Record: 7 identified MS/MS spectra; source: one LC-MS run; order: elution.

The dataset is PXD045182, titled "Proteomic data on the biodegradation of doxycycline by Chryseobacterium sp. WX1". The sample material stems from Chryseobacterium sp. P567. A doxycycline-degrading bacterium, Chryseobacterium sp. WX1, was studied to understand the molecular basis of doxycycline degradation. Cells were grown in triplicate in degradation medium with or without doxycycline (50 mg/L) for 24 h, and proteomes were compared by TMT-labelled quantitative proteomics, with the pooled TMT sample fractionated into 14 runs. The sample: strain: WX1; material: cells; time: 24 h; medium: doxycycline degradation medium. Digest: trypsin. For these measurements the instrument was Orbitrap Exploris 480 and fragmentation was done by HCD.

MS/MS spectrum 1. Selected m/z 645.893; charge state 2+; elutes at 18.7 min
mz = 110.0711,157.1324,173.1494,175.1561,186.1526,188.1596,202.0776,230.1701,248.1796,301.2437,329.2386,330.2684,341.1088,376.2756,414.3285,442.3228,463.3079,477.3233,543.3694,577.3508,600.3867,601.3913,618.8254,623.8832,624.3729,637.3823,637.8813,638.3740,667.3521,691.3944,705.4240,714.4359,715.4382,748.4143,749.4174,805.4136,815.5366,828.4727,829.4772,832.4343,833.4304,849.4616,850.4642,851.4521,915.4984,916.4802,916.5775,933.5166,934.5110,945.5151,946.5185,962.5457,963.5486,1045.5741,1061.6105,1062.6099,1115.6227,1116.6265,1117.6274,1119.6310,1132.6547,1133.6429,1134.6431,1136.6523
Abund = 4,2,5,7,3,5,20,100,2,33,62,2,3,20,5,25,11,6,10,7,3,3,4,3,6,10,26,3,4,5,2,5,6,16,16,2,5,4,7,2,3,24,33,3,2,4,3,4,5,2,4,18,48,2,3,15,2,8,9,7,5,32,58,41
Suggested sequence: (+229.16)-VITGNNSK(+229.16), high
Modifications: a TMT 6/10/11-plex tag on the N-terminus and a TMT 6/10/11-plex tag on K8
Elemental formula: C50[13C]8H101N13[15N]2O17
Measured neutral mass: 1289.771 Da
Fragment annotation:
mz,ion
230.1701,cleaved tag
301.2437,a1
329.2386,b1
376.2756,y1
414.3285,a2
442.3228,b2
463.3079,y2
543.3694,b3
577.3508,y3
600.3867,b4
637.3823,parent-NH3(2+)
691.3944,y4
714.4359,b5
748.4143,y5
828.4727,b6
832.4343,y6-NH3
849.4616,y6
945.5151,y7-NH3
962.5457,y7

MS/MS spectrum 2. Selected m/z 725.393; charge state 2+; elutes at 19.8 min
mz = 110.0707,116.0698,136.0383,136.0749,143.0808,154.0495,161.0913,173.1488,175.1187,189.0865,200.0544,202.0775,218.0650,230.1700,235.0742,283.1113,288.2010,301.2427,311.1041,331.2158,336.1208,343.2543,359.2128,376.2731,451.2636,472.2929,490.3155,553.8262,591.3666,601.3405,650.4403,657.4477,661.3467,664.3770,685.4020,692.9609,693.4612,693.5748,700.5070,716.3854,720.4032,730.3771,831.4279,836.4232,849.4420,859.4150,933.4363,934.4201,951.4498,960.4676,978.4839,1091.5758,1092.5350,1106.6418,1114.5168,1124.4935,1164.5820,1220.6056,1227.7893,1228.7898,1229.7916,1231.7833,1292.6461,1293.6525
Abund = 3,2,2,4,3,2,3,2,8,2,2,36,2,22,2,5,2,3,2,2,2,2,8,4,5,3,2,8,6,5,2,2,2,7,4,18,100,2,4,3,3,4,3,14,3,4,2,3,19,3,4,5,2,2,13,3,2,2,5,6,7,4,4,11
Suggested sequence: (+229.16)-ELEEETGGK(+229.16), fairly high
Modifications: a TMT 6/10/11-plex tag on the N-terminus and a TMT 6/10/11-plex tag on K9
Elemental formula: C56[13C]8H106N12[15N]2O23
Measured neutral mass: 1448.771 Da
Fragment annotation:
mz,ion
230.1700,cleaved tag
331.2158,a1
359.2128,b1
376.2731,y1
472.2929,b2
490.3155,y3
591.3666,y4
601.3405,b3
716.3854,parent-H2O(2+)
720.4032,y5
730.3771,b4
831.4279,y6-H2O
849.4420,y6
859.4150,b5
960.4676,b6
978.4839,y7
1091.5758,y8

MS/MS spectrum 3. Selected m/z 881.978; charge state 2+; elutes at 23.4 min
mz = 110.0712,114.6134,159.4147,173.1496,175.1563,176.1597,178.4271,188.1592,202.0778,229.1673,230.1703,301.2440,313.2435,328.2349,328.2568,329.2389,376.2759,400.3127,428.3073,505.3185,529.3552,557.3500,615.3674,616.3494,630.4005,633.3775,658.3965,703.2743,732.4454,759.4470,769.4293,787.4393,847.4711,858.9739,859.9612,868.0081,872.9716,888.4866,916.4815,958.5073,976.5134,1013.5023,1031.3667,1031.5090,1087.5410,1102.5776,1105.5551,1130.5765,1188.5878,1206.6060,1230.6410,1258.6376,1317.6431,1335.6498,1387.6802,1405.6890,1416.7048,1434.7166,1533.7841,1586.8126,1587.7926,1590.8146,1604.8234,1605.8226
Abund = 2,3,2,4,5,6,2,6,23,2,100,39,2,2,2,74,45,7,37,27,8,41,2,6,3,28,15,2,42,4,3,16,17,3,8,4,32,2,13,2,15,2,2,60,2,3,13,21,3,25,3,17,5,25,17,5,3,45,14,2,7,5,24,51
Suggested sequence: (+229.16)-VVETEEDVQEK(+229.16), high
Modifications: a TMT 6/10/11-plex tag on the N-terminus and a TMT 6/10/11-plex tag on K11
Elemental formula: C70[13C]8H129N15[15N]2O28
Measured neutral mass: 1761.941 Da
Fragment annotation:
mz,ion
230.1703,cleaved tag
301.2440,a1
329.2389,b1
376.2759,y1
400.3127,a2
428.3073,b2
505.3185,y2
529.3552,a3
557.3500,b3
615.3674,y3-H2O
616.3494,y3-NH3
630.4005,a4
633.3775,y3
658.3965,b4
732.4454,y4
759.4470,a5
769.4293,b5-H2O
787.4393,b5
847.4711,y5
872.9716,parent-H2O(2+)
888.4866,a6
916.4815,b6
958.5073,y6-H2O
976.5134,y6
1013.5023,b7-H2O
1031.5090,b7
1087.5410,y7-H2O
1102.5776,a8
1105.5551,y7
1130.5765,b8
1188.5878,y8-H2O
1206.6060,y8
1230.6410,a9
1258.6376,b9
1317.6431,y9-H2O
1335.6498,y9
1387.6802,b10
1416.7048,y10-H2O
1434.7166,y10

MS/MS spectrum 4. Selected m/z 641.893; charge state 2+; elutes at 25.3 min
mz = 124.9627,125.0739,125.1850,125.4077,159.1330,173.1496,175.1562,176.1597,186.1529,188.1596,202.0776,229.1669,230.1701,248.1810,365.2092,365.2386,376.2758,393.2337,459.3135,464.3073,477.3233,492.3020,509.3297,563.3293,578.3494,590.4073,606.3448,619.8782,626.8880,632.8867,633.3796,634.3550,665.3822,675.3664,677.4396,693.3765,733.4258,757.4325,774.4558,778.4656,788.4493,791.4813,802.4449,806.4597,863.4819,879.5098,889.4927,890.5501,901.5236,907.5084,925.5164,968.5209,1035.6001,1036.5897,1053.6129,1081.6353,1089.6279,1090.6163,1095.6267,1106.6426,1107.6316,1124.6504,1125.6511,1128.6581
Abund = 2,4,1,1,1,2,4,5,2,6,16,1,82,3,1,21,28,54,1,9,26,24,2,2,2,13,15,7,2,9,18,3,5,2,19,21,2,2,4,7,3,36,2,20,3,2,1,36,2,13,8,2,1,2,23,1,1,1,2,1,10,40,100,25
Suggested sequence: (+229.16)-YVNSLTK(+229.16), high
Modifications: a TMT 6/10/11-plex tag on the N-terminus and a TMT 6/10/11-plex tag on K7
Elemental formula: C53[13C]8H101N11[15N]2O16
Measured neutral mass: 1281.771 Da
Fragment annotation:
mz,ion
230.1701,cleaved tag
365.2386,a1
376.2758,y1
393.2337,b1
459.3135,y2-H2O
464.3073,a2
477.3233,y2
492.3020,b2
578.3494,a3
590.4073,y3
606.3448,b3
632.8867,parent-H2O(2+)
633.3796,parent-NH3(2+)
665.3822,a4
675.3664,b4-H2O
677.4396,y4
693.3765,b4
774.4558,y5-NH3
778.4656,a5
788.4493,b5-H2O
791.4813,y5
806.4597,b5
879.5098,a6
889.4927,b6-H2O
890.5501,y6
907.5084,b6

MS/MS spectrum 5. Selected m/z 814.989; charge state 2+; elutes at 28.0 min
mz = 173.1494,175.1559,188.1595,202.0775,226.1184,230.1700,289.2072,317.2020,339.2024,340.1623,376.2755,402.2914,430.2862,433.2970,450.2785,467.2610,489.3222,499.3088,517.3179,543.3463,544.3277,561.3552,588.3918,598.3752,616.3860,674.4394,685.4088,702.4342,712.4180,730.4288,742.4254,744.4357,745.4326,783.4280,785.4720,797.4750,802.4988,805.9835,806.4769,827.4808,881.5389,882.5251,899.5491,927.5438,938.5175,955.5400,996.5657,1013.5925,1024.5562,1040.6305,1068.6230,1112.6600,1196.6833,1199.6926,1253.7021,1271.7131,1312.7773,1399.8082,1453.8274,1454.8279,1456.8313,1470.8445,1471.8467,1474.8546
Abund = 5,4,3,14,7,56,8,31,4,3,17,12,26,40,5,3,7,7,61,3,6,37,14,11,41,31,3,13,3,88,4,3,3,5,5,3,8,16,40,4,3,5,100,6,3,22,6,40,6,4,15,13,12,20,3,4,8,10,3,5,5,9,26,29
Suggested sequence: (+229.16)-SLSVNPQLQGK(+229.16), high
Modifications: a TMT 6/10/11-plex tag on the N-terminus and a TMT 6/10/11-plex tag on K11
Elemental formula: C66[13C]8H127N17[15N]2O21
Measured neutral mass: 1627.963 Da
Fragment annotation:
mz,ion
226.1184,internal PQ
230.1700,cleaved tag
289.2072,a1
317.2020,b1
339.2024,internal PQL
340.1623,internal NPQ
376.2755,y1
402.2914,a2
430.2862,b2
433.2970,y2
450.2785,y6(2+)
467.2610,internal PQLQ
489.3222,a3
499.3088,b3-H2O
517.3179,b3
543.3463,y3-H2O
544.3277,y3-NH3
561.3552,y3
588.3918,a4
598.3752,b4-H2O
616.3860,b4
674.4394,y4
702.4342,a5
712.4180,b5-H2O
730.4288,b5
785.4720,y5-NH3
802.4988,y5
805.9835,parent-H2O(2+)
806.4769,parent-NH3(2+)
827.4808,b6
882.5251,y6-NH3
899.5491,y6
927.5438,a7
938.5175,b7-NH3
955.5400,b7
996.5657,y7-NH3
1013.5925,y7
1040.6305,a8
1068.6230,b8
1112.6600,y8
1196.6833,b9
1199.6926,y9
1253.7021,b10
1312.7773,y10

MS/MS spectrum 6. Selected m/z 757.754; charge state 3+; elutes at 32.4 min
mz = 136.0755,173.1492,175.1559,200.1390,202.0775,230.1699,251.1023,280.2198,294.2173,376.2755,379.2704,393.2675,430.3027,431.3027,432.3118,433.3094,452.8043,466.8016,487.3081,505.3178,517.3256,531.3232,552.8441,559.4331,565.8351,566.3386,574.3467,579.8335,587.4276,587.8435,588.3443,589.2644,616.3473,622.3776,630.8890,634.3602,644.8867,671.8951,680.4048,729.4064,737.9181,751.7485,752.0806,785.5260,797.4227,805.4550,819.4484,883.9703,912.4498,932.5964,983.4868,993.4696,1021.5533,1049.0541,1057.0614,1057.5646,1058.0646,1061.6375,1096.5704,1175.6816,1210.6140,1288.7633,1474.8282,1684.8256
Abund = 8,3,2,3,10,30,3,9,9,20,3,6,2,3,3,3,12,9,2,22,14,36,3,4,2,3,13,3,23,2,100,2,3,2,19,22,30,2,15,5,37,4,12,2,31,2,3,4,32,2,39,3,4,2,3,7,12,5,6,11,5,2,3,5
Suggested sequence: (+229.16)-K(+229.16)PTFENIADYEEK(+229.16), high
Modifications: a TMT 6/10/11-plex tag on the N-terminus, a TMT 6/10/11-plex tag on K1 and a TMT 6/10/11-plex tag on K13
Elemental formula: C95[13C]12H166N19[15N]3O31
Measured neutral mass: 2270.240 Da
Fragment annotation:
mz,ion
136.0755,imm Y
230.1699,cleaved tag
294.2173,b1(2+)
376.2755,y1
393.2675,b3(2+)
466.8016,b4(2+)
487.3081,y2-H2O
505.3178,y2
531.3232,b5(2+)
559.4331,a1
579.8335,b6-NH3(2+)
587.4276,b1
588.3443,b6(2+)
589.2644,internal PTFEN
616.3473,y3-H2O
634.3602,y3
644.8867,b7(2+)
671.8951,b8-NH3(2+)
680.4048,b8(2+)
729.4064,b9-NH3(2+)
737.9181,b9(2+)
751.7485,parent-H2O(3+)
752.0806,parent-NH3(3+)
785.5260,b3
797.4227,y4
819.4484,b10(2+)
883.9703,b11(2+)
912.4498,y5
932.5964,b4
983.4868,y6
1061.6375,b5
1096.5704,y7
1175.6816,b6
1210.6140,y8
1288.7633,b7
1474.8282,b9
1684.8256,y12

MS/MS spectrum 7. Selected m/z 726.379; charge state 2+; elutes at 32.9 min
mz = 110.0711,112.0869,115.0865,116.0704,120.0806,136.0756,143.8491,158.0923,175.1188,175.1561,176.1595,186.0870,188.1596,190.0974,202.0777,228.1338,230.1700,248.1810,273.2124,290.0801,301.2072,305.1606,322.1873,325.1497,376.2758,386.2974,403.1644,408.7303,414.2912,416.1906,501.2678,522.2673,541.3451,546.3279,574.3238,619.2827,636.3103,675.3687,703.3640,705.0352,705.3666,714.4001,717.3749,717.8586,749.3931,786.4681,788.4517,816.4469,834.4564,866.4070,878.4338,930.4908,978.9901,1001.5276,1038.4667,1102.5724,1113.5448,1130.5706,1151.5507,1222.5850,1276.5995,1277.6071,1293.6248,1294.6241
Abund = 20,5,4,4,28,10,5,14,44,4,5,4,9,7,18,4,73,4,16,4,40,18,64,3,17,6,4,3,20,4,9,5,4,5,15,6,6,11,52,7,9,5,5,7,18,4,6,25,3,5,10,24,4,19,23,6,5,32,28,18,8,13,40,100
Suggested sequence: (+229.16)-ALC(+57.02)EINAEFR, high
Modifications: a TMT 6/10/11-plex tag on the N-terminus and carbamidomethylation on C3
Elemental formula: C60[13C]4H103N16[15N]O19S
Measured neutral mass: 1450.743 Da
Fragment annotation:
mz,ion
112.0869,imm R-NH3
120.0806,imm F
158.0923,y1-NH3
175.1188,y1
186.0870,internal NA
228.1338,internal IN
230.1700,cleaved tag
273.2124,a1
290.0801,internal C(+57.02)E
301.2072,b1
305.1606,y2-NH3
322.1873,y2
386.2974,a2
403.1644,internal LC(+57.02)E
414.2912,b2
522.2673,y4
546.3279,a3
574.3238,b3
619.2827,y5-NH3
636.3103,y5
675.3687,a4
703.3640,b4
717.3749,parent-H2O(2+)
717.8586,parent-NH3(2+)
749.3931,y6
788.4517,a5
816.4469,b5
878.4338,y7
930.4908,b6
1001.5276,b7
1038.4667,y8
1102.5724,a8
1113.5448,b8-NH3
1130.5706,b8
1151.5507,y9